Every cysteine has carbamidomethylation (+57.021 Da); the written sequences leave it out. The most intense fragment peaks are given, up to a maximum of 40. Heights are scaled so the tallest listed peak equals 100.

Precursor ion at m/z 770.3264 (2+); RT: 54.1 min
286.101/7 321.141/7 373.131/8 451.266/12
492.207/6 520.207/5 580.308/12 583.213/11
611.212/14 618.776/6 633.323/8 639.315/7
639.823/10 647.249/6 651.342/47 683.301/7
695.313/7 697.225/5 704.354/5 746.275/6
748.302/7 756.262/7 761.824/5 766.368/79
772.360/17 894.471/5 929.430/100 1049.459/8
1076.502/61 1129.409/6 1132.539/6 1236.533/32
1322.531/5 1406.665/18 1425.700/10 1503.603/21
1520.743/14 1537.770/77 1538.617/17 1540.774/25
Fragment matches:
- y3, 451.266
- y4, 580.308
- y5, 651.342
- y6, 766.368
- y7, 929.430
- y8, 1076.502
- y9, 1236.533
- y9++, 618.776
- y10++, 683.301
- b5, 611.212
- b3-H2O, 286.101
- b6-H2O, 756.262
- a5, 583.213
First choice: SSECFYDAELYR (secure, 99%)
Monoisotopic mass: 1538.6348 Da | Precursor error: +2.3 ppm | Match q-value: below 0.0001 | Residues whose order the peaks leave open: L10-R12

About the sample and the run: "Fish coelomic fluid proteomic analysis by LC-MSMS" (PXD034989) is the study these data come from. Enzyme: trypsin. The data come from timsTOF Pro.